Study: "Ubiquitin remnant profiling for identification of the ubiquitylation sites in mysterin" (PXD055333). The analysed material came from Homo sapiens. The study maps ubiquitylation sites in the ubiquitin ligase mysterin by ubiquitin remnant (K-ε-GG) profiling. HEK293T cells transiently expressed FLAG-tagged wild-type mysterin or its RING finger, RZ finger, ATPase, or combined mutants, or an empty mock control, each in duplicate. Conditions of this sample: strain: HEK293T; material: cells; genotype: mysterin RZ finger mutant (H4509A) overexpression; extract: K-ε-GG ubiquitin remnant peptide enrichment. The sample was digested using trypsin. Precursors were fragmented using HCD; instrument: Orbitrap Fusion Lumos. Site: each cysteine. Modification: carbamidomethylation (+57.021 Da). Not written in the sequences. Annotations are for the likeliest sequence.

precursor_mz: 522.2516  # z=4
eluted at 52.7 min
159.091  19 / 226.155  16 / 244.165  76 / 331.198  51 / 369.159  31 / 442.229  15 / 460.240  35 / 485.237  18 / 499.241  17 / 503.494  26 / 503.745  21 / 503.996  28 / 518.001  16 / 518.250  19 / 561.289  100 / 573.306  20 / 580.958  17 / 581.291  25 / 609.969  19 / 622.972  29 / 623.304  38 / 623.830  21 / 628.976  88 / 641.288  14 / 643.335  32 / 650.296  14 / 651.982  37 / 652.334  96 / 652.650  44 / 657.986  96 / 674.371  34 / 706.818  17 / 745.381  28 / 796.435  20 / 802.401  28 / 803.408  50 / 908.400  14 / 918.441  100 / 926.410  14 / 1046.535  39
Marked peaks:
- y2 +PK, 244.165
- y3 +S, 331.198
- y4 +E, 460.240
- y5 +T, 561.289
- y6 +L, 674.371
- y7 +E, 803.408
- y8 +D, 918.441
- y9 +K, 1046.535
- y10++ +V, 573.306
- y11++ +T, 623.830
- y12++ +G, 652.334
- y13++ +W, 745.381
- y14++ +N, 802.401
- y15+++ +H, 580.958
- y16+++ +S, 609.969
- y17+++ +G, 628.976
- y18+++ +S, 657.986
- b14++, 706.818
- y2-H2O, 226.155
- y4-H2O, 442.229
- y12-H2O++, 643.335
- immonium W, 159.091
- y15+++ 13C, 581.291
Assignment: GGSGSHNWGTVKDELTESPK
Assignment confidence: almost certain, 99%
PTMs: none | Chemical formula: C88H136N26O33 | Cleavages seen: 17 of 19 | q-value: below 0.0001 | Precursor neutral mass: 2084.977 Da | Residues the ladder does not order: P19-K20